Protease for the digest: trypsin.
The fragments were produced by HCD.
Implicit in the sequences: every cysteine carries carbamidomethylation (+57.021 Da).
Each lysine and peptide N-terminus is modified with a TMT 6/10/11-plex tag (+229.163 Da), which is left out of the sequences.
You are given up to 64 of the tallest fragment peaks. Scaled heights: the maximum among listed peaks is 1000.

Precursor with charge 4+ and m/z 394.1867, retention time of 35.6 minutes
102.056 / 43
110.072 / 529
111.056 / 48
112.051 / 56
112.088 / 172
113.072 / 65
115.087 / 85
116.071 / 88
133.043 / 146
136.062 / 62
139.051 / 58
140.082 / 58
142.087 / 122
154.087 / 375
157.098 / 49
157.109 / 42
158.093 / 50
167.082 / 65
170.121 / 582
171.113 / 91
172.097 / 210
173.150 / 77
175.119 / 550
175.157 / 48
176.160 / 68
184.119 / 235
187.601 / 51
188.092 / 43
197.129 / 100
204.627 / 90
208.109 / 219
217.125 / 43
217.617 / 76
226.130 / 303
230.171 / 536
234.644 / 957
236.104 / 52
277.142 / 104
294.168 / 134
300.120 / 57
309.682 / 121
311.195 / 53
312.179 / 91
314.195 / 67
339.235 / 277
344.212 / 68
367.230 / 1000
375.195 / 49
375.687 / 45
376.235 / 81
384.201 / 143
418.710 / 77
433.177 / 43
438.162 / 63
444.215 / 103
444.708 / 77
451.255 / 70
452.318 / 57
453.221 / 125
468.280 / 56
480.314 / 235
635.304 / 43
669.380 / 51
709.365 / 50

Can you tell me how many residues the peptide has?
10 residues in total.

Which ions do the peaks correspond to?
175.119 [y1] | 468.280 [y3] | 234.644 [y3++] | 384.201 [y6++] | 367.230 [b1] | 184.119 [b1++] | 480.314 [b2] | 157.109 [y1-H2O] | 158.093 [y1-NH3] | 314.195 [y2-NH3] | 451.255 [y3-NH3] | 226.130 [y3-NH3++] | 375.195 [y6-H2O++] | 375.687 [y6-NH3++] | 418.710 [y7-H3PO4++] | 709.365 [b4-H3PO4] | 339.235 [a1] | 452.318 [a2] | 294.168 [int. HR] | 300.120 [int. PSD] | 110.072 [imm. H] | 112.088 [imm. R-NH3] | 133.043 [imm. C(cam)] | 230.171 [intact tag]

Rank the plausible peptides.
HLCS(+79.97)PSDHRR (confidence 85%); HLCSPS(+79.97)DHRR (confidence 10%)

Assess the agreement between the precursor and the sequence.
From the calculated m/z, 394.1869, an error of -0.4 ppm follows.

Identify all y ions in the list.
y1, y3 and y6.

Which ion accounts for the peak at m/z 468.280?
The m/z 468.280 peak is y3, meaning the last 3 residues (HRR), charge 1+.

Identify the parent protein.
Serine/arginine-rich splicing factor 12 (Srsf12, Q8C8K3), residues 107 to 116.